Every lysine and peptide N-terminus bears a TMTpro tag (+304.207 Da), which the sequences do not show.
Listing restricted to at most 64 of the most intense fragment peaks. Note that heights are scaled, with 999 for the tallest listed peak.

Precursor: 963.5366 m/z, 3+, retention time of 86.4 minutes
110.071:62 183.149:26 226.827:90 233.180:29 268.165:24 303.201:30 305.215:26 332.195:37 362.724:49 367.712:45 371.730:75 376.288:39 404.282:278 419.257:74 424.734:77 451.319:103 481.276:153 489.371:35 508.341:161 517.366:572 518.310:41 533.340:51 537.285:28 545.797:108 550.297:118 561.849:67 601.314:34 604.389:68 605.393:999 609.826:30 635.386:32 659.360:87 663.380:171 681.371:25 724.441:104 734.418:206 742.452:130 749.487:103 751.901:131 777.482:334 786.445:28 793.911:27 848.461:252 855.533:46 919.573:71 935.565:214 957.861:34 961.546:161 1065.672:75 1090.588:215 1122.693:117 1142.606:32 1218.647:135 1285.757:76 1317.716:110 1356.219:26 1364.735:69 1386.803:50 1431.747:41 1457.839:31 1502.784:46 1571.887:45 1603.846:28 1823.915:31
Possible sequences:
1. NMLANLEQVNATYGPLLHPGK [99%]
Mass error: +0.2 ppm
Backbone bonds with an ion: 19 of 20
Observed mass: 2887.588 Da
Stretches of unproven order: P15-L16
Labelled peaks: 110.071 -> immonium H | 268.165 -> int(GPL) | 303.201 -> y3^2 | 305.215 -> intact tag | 371.730 -> y4^2 | 419.257 -> b1 | 451.319 -> y1 | 508.341 -> y2 | 533.340 -> y7^2 | 550.297 -> b2 | 561.849 -> y8^2 | 605.393 -> y3 | 635.386 -> a3 | 663.380 -> b3 | 724.441 -> y4-H2O | 734.418 -> b4 | 742.452 -> y4 | 786.445 -> y12^2 | 848.461 -> b5 | 855.533 -> y5 | 957.861 -> parent-NH3^3 | 961.546 -> b6 | 1065.672 -> y7 | 1090.588 -> b7 | 1122.693 -> y8 | 1142.606 -> b18^2 | 1218.647 -> b8 | 1285.757 -> y9 | 1317.716 -> b9 | 1386.803 -> y10 | 1431.747 -> b10 | 1457.839 -> y11 | 1502.784 -> b11 | 1571.887 -> y12 | 1603.846 -> b12 | 1823.915 -> b14

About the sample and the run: The sample was digested using trypsin. Mass spectrometer used: Orbitrap Fusion Lumos.